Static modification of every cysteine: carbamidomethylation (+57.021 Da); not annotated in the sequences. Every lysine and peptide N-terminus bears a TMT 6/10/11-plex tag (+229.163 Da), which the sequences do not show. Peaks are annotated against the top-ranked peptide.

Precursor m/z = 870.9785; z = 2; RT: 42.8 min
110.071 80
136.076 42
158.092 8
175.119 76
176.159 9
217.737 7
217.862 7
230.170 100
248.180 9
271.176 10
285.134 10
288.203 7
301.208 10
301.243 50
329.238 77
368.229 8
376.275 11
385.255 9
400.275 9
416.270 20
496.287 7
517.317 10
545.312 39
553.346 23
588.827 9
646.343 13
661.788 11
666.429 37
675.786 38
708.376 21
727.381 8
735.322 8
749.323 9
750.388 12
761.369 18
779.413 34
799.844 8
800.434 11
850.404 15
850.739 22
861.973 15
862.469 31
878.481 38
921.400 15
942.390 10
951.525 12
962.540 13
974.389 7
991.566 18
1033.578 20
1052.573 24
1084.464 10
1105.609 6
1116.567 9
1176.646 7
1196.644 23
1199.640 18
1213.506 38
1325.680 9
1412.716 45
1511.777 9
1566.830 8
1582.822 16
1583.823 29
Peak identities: 136.076 -> imm(Y), 158.092 -> y1-NH3, 175.119 -> y1, 230.170 -> whole tag, 271.176 -> y2-NH3, 288.203 -> y2, 301.243 -> a1, 329.238 -> b1, 416.270 -> b2, 517.317 -> a3, 545.312 -> b3, 708.376 -> b4, 750.388 -> y6, 779.413 -> b5, 861.973 -> parent-H2O(2+), 862.469 -> parent-NH3(2+), 878.481 -> b6, 962.540 -> y8, 991.566 -> b7, 1033.578 -> y9, 1105.609 -> b8, 1176.646 -> b9, 1196.644 -> y10, 1325.680 -> y11, 1412.716 -> y12, 1566.830 -> b12
Plausible peptides:
1. VSEYAVLNANYLR (confidence 99%)
PTMs: only the fixed ones
Calculated monoisotopic mass: 1739.9409 Da
Error: +0.9 ppm
Explained intensity: 55%
Bond coverage: 11 of 12
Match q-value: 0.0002
Measured neutral mass: 1739.942 Da
Probably co-isolated: AVMDDCYEHFTSM(+15.99)DLPAPLR (3+, m/z 871.74): 385.255 -> y3, 400.275 -> b2, 553.346 -> y5, 646.343 -> b4, 666.429 -> y6, 761.369 -> b5, 921.400 -> b6, 1084.464 -> b7, 1116.567 -> y10, 1213.506 -> b8

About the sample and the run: The specimen is from Oceanidesulfovibrio marinus. Experimental condition: run type: fraction series; strain: CS1; material: cells. Cleavage enzyme: trypsin. Precursors were fragmented using HCD; instrument: Q Exactive Plus.